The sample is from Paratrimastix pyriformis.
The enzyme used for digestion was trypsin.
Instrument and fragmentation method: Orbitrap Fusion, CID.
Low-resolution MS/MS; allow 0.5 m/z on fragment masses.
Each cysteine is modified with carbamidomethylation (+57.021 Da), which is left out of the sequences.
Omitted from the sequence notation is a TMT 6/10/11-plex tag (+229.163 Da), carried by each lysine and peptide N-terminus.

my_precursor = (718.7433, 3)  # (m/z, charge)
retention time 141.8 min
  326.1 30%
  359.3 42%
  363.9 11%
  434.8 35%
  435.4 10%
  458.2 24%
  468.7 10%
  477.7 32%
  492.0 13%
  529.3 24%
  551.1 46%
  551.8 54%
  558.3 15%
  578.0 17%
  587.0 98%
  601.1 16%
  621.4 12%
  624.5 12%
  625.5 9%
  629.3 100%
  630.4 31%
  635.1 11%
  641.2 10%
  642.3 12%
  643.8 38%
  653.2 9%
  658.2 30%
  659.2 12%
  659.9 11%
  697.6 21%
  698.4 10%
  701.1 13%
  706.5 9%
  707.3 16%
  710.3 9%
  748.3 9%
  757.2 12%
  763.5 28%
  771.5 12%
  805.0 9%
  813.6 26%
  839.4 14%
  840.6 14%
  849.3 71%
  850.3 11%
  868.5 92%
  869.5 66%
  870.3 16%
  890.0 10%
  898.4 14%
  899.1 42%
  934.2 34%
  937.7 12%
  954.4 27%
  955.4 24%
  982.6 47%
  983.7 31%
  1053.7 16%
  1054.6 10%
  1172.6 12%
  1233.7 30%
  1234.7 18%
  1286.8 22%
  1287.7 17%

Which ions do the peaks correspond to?
359.3 y3
458.2 y4
529.3 y5
642.3 y6
771.5 y7
868.5 y8
434.8 y8++
982.6 y9
492.0 y9++
1053.7 y10
601.1 y11++
658.2 y12++
763.5 y14++
558.3 b4
629.3 b5
839.4 b7
954.4 b8
551.1 b9++
1172.6 b10
587.0 b10++
1286.8 b11
643.8 b11++
757.2 b13++
813.6 b14++
898.4 b16++
934.2 b17++
578.0 b10-H2O++
849.3 y16++ or b15++
630.4 b5 13C
869.5 y8 13C
983.7 y9 13C
1054.6 y10 13C
1287.7 b11 13C

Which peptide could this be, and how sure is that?
VAGTAPLDFANPELAVALR
Estimated probability: 0.99

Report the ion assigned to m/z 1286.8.
m/z 1286.8 = b11; the first 11 residues (VAGTAPLDFAN), charge 1+.

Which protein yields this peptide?
RING-type domain-containing protein (PAPYR_10767, A0ABQ8UB05), residues 274 to 292.